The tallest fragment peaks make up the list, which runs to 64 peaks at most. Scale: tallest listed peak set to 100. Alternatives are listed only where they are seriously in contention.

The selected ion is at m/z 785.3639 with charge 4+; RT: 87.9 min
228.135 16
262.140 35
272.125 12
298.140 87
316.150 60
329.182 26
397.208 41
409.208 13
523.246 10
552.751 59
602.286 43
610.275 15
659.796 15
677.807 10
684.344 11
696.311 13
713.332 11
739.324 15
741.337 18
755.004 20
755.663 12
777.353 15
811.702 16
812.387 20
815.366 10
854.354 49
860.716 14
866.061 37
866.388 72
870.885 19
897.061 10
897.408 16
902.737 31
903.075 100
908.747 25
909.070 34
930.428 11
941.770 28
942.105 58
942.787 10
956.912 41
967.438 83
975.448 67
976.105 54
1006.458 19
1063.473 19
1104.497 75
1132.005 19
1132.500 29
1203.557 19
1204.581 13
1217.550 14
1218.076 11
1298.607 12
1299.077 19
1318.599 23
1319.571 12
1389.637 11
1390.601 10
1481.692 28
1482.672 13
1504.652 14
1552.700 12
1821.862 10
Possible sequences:
- DVTVQYGLHNVGDSTAYDVHLDESNFDK [0.99]
Formula: C136H200N36O50 | Share of listed intensity explained: 69% | Bond coverage: 22 of 27 | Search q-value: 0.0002 | Organism: Ramazzottius varieornatus | Order not shown by the fragments: D1-V2, G7-L8, G12-D13, S14-T15, D27-K28
Explained peaks:
228.135 16 int(VQ)
262.140 35 y2
272.125 12 int(VGD)
298.140 87 b3-H2O
316.150 60 b3
329.182 26 int(TVQ)
397.208 41 b4-H2O
409.208 13 y3
523.246 10 y4
552.751 59 y9++
602.286 43 y10++
610.275 15 y5
659.796 15 y11++
677.807 10 n/a
684.344 11 n/a
696.311 13 n/a
713.332 11 n/a
739.324 15 y6
741.337 18 y12++
755.004 20 y20+++
755.663 12 n/a
777.353 15 n/a
811.702 16 y22+++
812.387 20 n/a
815.366 10 n/a
854.354 49 y7
860.716 14 n/a
866.061 37 y23+++
866.388 72 y23+++ 13C
870.885 19 y15++
897.061 10 n/a
897.408 16 n/a
902.737 31 n/a
903.075 100 n/a
908.747 25 y24+++
909.070 34 n/a
930.428 11 n/a
941.770 28 y25+++
942.105 58 y25+++ 13C
942.787 10 n/a
956.912 41 y17++
967.438 83 y8
975.448 67 y26+++
976.105 54 n/a
1006.458 19 y18++
1063.473 19 y19++
1104.497 75 y9
1132.005 19 y20++
1132.500 29 y20++ 13C
1203.557 19 y10
1204.581 13 n/a
1217.550 14 n/a
1218.076 11 n/a
1298.607 12 y23++
1299.077 19 n/a
1318.599 23 y11
1319.571 12 n/a
1389.637 11 n/a
1390.601 10 n/a
1481.692 28 n/a
1482.672 13 n/a
1504.652 14 n/a
1552.700 12 y13
1821.862 10 n/a

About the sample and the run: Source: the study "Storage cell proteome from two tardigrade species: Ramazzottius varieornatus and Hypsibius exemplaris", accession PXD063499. The study covers Ramazzottius varieornatus and Hypsibius exemplaris. Recorded for this sample: material: storage cells; treatment: starved 48 h. The proteins had been digested by trypsin. The mass spectrometer used was Orbitrap Exploris 480, with HCD as the fragmentation method.